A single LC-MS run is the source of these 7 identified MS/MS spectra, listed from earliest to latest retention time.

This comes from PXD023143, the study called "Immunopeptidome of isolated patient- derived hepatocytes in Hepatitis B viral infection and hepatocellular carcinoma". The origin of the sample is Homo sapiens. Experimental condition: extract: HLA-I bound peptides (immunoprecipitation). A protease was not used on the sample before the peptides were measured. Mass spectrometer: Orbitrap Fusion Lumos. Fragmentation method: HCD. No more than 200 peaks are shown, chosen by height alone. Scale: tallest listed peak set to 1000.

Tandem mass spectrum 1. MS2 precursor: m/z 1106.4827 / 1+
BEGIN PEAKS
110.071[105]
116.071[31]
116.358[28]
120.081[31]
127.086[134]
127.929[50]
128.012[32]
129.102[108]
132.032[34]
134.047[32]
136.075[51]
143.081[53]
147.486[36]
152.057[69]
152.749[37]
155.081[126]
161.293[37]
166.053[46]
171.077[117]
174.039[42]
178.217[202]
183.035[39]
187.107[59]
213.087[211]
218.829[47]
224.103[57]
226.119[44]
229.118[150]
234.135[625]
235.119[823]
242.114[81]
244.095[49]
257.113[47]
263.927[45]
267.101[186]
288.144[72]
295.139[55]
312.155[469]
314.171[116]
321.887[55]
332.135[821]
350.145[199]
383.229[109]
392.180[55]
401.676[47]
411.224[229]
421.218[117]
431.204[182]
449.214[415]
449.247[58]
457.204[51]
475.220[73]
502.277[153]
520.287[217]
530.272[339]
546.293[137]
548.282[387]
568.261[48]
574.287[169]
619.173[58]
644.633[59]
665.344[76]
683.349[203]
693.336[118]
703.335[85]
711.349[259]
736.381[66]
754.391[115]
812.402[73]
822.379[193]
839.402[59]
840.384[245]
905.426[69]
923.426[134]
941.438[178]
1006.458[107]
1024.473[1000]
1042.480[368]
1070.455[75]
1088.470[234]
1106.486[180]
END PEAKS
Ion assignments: 235.119 b2 | 312.155 internal-PDV | 449.214 b4 | 548.282 b5 | 1042.480 p-CH4SO | 530.272 b5-H2O | 711.349 b6 | 840.384 b7 | 1088.470 p-H2O | 411.224 internal-PDVV | 520.287 a5 | 683.349 a6 | 350.145 b3 | 822.379 b7-H2O | 267.101 y2 | 431.204 b4-H2O | 1106.486 p | 941.438 b8 | 574.287 internal-PDVVY | 923.426 b8-H2O | 693.336 b6-H2O | 421.218 a4 | 314.171 internal-DVV | 110.071 imm H | 905.426 y8-CH4SO | 392.180 internal-VYE | 136.075 imm Y | 166.053 y1
Top hit: HPDVVYETM[+15.9949]
Assignment confidence: very strong, 99%
Other possibilities: none close

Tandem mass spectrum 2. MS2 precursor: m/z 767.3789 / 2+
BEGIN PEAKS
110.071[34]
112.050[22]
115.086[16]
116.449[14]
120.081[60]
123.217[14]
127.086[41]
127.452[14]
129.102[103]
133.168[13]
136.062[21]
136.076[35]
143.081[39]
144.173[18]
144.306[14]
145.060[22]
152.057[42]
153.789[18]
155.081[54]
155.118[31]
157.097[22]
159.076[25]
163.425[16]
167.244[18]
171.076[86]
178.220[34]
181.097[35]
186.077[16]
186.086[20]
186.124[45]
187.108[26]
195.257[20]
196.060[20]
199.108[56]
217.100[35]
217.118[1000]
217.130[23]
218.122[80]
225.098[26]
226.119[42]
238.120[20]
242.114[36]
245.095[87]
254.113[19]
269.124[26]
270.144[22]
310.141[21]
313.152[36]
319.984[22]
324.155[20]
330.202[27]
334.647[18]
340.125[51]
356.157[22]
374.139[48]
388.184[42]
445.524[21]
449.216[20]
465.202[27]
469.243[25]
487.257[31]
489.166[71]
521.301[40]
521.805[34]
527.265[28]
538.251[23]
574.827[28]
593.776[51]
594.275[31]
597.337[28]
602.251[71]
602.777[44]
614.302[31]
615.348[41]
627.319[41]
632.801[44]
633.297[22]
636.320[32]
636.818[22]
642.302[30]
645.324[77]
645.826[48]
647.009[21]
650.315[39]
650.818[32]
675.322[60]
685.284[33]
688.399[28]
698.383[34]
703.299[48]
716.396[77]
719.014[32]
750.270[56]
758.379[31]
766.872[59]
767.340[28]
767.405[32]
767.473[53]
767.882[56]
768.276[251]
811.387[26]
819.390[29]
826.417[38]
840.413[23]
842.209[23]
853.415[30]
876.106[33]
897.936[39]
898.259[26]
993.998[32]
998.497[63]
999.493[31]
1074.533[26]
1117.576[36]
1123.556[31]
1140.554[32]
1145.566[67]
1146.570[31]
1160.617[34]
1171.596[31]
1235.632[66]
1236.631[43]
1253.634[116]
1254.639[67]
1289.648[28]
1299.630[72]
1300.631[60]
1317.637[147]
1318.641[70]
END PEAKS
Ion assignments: 217.118 y2 | 1317.637 b12 | 1253.634 b12-CH4SO | 245.095 b2 | 218.122 y2 13C | 645.324 y12++ | 1299.630 b12-H2O | 602.251 b5 | 489.166 b4 | 1318.641 b12 13C | 1254.639 b12-CH4SO 13C | 1300.631 b12-H2O 13C | 199.108 y2-H2O | 593.776 b11-H2O++ | 374.139 b3 | 645.826 y12++ 13C | 703.299 b6 | 186.124 internal-KG | 602.777 b11++ | 650.315 b12-H2O++ | 217.100 a2 | 181.097 b2-CH4SO | 1160.617 y11 | 685.284 b6-H2O | 650.818 b12-H2O++ 13C | 1140.554 b11-CH4SO | 636.320 y12-H2O++ | 758.379 p-H2O++ | 594.275 b11-H2O++ 13C | 1289.648 y12 | 330.202 y3 | 159.076 internal-GT | 538.251 b5-CH4SO | 636.818 y12-H2O++ 13C | 310.141 b3-CH4SO
Top hit: M[+15.9949]PEDITKGTQSLPT
Assignment confidence: very strong, 99%
Other possibilities: none close

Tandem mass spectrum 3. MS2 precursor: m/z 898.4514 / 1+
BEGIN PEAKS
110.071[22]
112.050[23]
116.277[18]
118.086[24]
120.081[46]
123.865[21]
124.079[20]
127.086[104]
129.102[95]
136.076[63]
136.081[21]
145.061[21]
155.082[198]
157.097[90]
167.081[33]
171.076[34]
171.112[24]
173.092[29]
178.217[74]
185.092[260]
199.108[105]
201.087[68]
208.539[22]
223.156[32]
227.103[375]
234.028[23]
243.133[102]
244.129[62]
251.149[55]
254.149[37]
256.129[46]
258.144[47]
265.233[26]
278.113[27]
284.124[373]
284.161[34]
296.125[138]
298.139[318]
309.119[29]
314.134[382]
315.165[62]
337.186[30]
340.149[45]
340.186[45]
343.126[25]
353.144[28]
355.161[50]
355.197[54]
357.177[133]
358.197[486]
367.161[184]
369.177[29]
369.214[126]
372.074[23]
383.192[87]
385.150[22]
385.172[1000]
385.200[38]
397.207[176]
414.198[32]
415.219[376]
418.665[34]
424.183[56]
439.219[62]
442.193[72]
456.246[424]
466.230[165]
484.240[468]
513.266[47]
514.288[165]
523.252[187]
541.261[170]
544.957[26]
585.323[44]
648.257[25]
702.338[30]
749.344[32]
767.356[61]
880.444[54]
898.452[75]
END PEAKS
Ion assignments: 385.172 b4 | 358.197 y3 | 484.240 b5 | 456.246 a5 | 314.134 b3 | 415.219 y4 | 227.103 internal-PE | 284.124 internal-GPE | 298.139 internal-PEA | 185.092 b2 | 155.082 internal-GP | 523.252 b6-H2O | 367.161 b4-H2O | 397.207 y4-H2O | 541.261 b6 | 466.230 b5-H2O | 514.288 y5 | 357.177 a4 | 199.108 internal-PE-CO | 127.086 internal-GP-CO | 243.133 y2-H2O | 157.097 a2 | 383.192 internal-VGPE | 898.452 p | 201.087 internal-EA | 767.356 b8 | 880.444 p-H2O | 513.266 a6 | 340.186 y3-H2O | 585.323 y6 | 254.149 internal-VGP | 749.344 b8-H2O | 173.092 internal-EA-CO | 171.112 internal-AV
Top hit: SPEAVGPEL
Assignment confidence: very strong, 99%
Other possibilities: none close

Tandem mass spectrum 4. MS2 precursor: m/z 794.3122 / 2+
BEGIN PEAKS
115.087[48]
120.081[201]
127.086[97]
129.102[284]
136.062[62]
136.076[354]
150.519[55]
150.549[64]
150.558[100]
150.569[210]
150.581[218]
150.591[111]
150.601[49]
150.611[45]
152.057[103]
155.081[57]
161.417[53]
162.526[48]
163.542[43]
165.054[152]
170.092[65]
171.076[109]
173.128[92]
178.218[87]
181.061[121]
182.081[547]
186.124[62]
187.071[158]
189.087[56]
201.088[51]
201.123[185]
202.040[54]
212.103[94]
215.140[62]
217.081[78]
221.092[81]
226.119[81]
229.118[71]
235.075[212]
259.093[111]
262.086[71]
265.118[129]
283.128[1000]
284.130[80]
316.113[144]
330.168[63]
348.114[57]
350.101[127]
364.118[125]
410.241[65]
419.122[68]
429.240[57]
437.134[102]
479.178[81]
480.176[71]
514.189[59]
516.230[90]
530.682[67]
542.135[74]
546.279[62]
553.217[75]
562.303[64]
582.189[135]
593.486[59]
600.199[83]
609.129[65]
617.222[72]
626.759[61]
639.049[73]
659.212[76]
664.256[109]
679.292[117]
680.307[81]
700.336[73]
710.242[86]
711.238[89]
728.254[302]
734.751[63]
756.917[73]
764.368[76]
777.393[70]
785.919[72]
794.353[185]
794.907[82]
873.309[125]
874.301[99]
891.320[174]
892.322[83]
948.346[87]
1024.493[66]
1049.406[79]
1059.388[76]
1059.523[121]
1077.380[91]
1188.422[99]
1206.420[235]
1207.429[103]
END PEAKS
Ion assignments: 283.128 y2 | 182.081 y1 | 136.076 imm Y | 728.254 b6 | 1206.420 b10 | 235.075 b2 | 201.123 internal-VT | 891.320 b7 | 187.071 internal-GE | 316.113 internal-GEE | 582.189 b5-H2O | 265.118 y2-H2O | 350.101 b3 | 873.309 b7-H2O | 679.292 y6-H2O | 259.093 internal-EE | 664.256 b6-CH4SO | 171.076 b2-CH4SO | 1207.429 b10 13C | 437.134 b4 | 1188.422 b10-H2O | 874.301 b7-NH3 | 173.128 internal-VT-CO | 1077.380 b9 | 948.346 b8 | 710.242 b6-H2O | 600.199 b5 | 892.322 b7 13C | 221.092 internal-YG | 479.178 internal-YGEE | 284.130 y2 13C | 229.118 internal-EV | 419.122 b4-H2O | 330.168 internal-EVT
Top hit: M[+15.9949]SDSYQYGEEVTY
Assignment confidence: very strong, 99%
Other possibilities: none close

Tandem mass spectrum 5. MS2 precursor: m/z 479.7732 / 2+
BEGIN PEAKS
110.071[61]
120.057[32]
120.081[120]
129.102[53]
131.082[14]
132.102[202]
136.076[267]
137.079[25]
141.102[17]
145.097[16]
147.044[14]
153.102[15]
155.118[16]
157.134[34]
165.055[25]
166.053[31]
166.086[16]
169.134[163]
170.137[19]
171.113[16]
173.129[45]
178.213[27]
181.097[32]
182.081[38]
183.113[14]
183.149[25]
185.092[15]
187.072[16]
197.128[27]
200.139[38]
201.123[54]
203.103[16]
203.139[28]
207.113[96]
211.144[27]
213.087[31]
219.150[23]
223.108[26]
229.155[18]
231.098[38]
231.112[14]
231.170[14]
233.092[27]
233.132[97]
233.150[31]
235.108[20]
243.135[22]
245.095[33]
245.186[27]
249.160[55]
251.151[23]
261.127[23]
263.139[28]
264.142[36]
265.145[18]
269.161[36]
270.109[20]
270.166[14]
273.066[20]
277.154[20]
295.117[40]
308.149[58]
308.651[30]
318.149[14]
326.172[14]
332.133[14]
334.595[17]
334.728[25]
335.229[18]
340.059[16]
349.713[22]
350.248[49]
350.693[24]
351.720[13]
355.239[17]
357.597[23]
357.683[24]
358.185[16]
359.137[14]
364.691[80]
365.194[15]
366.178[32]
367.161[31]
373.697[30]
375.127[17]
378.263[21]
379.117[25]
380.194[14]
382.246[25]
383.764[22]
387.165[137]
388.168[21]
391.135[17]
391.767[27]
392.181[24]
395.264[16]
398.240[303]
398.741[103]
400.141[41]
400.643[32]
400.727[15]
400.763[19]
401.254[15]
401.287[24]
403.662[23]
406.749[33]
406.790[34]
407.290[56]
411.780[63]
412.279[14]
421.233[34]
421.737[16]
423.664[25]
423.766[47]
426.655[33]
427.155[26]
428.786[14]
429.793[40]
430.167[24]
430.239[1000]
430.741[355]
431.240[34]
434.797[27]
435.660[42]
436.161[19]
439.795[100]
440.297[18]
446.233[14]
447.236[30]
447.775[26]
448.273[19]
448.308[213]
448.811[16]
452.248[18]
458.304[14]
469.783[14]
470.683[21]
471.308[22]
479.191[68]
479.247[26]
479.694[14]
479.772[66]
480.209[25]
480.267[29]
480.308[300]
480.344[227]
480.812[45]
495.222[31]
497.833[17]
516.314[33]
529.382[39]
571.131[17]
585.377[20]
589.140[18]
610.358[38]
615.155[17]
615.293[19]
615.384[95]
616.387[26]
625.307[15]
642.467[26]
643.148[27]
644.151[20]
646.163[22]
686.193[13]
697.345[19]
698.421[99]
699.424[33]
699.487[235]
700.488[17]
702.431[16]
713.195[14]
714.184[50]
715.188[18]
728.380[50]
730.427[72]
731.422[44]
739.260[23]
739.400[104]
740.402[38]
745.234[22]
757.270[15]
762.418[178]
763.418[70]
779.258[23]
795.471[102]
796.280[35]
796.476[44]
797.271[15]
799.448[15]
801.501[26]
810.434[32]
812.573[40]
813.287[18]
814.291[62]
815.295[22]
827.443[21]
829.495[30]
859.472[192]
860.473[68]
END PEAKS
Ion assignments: 430.239 y7++ | 430.741 y7++ 13C | 398.240 y7-CH4SO++ | 132.102 y1 | 859.472 y7 | 762.418 y6 | 169.134 a2 | 398.741 y7-CH4SO++ 13C | 795.471 y7-CH4SO | 698.421 y6-CH4SO | 615.384 y5 | 763.418 y6 13C | 860.473 y7 13C | 479.772 p++ | 728.380 internal-PM[+15.9949]VRDL | 796.476 y7-CH4SO 13C | 421.233 y7-H2O++ | 431.240 y7++ 13C2 | 699.424 y6-CH4SO 13C | 516.314 y4 | 245.186 y2 | 197.128 b2 | 616.387 y5 13C | 447.775 p-CH4SO++ | 357.683 b6++ | 827.443 b7 | 448.273 p-CH4SO++ 13C | 170.137 a2 13C | 615.293 internal-PM[+15.9949]VRD | 421.737 y7-H2O++ 13C | 358.185 b6++ 13C | 799.448 a7
Top hit: VPM[+15.9949]VRDLL
Assignment confidence: very strong, 99%
Other possibilities: none close

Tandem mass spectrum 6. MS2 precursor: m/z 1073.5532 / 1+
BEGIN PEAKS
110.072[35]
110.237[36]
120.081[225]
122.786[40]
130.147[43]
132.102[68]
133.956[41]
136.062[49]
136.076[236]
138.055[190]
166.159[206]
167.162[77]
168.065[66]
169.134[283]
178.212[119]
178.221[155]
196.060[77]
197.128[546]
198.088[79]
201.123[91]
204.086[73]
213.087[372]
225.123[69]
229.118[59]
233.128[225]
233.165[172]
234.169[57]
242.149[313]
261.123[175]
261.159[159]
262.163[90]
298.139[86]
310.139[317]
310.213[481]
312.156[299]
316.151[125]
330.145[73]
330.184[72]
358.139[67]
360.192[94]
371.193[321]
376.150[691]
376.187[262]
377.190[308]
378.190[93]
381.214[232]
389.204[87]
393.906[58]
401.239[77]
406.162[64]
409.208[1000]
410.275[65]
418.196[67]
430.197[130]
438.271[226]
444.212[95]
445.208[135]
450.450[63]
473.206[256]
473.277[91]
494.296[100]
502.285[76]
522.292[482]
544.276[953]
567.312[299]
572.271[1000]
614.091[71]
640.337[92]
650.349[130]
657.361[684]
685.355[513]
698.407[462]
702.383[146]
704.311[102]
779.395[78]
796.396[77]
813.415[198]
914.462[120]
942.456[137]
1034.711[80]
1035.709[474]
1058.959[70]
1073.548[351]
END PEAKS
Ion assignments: 409.208 internal-PDPV | 572.271 b5 | 544.276 a5 | 376.150 b3 | 657.361 a6 | 685.355 b6 | 522.292 internal-PDPVI | 310.213 internal-PVI | 698.407 y6 | 1073.548 p | 371.193 y3-H2O | 310.139 internal-PDP | 567.312 internal-PVIQE | 312.156 internal-DPV | 473.206 b4 | 136.076 imm Y | 438.271 internal-PVIQ | 233.128 a2 | 813.415 b7 | 261.123 b2 | 942.456 b8 | 445.208 a4 | 650.349 internal-PDPVIQ | 914.462 a8 | 389.204 y3 | 502.285 y4 | 132.102 y1
Top hit: YPDPVIQEL
Assignment confidence: very strong, 99%
Other possibilities: none close

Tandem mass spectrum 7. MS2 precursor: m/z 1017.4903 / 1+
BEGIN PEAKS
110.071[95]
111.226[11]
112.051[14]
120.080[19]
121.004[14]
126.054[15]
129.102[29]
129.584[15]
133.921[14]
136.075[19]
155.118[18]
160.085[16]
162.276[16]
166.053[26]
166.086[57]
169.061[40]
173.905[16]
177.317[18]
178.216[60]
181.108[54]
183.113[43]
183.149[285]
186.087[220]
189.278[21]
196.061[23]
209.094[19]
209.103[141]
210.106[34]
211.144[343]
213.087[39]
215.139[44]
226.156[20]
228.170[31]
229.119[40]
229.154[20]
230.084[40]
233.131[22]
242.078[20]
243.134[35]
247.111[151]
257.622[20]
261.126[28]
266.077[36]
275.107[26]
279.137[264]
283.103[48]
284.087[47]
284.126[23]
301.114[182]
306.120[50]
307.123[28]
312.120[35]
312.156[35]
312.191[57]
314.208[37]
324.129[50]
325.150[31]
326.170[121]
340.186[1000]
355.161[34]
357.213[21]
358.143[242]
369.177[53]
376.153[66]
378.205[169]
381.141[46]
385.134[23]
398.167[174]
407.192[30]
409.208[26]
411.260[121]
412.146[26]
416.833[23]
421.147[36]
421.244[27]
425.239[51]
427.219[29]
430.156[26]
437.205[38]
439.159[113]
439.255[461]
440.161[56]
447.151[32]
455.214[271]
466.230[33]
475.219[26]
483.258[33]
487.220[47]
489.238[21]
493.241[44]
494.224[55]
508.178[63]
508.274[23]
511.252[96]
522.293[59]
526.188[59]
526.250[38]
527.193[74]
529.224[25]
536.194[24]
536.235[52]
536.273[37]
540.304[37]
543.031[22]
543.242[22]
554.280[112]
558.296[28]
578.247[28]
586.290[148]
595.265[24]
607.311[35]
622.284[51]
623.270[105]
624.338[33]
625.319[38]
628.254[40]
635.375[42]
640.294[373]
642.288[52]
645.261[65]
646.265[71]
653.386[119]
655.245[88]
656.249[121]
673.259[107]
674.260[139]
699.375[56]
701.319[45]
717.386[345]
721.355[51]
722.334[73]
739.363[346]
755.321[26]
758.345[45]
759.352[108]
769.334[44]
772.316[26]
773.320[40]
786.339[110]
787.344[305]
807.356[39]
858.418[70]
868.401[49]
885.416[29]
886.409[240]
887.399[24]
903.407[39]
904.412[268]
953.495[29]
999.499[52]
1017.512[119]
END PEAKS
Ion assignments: 340.186 internal-PLE | 439.255 internal-PLEV | 640.294 b6 | 739.363 b7 | 717.386 y6 | 455.214 internal-DPLE | 279.137 y2 | 358.143 internal-EVM[+15.9949]-H2O | 186.087 b2 | 301.114 b3 | 398.167 b4 | 378.205 y3 | 586.290 internal-PLEVM[+15.9949] | 326.170 internal-DPL | 653.386 y6-CH4SO | 623.270 b6-NH3 | 511.252 b5 | 722.334 b7-NH3 | 376.153 internal-EVM[+15.9949] | 699.375 y6-H2O | 494.224 b5-NH3 | 622.284 b6-H2O | 721.355 b7-H2O | 381.141 b4-NH3 | 215.139 y2-CH4SO | 493.241 b5-H2O | 314.208 y3-CH4SO | 483.258 a5 | 953.495 p-CH4SO | 261.126 y2-H2O | 284.126 internal-ADP | 489.238 y4-H2O
Top hit: NADPLEVM[+15.9949]L
Assignment confidence: very strong, 99%
Other possibilities: none close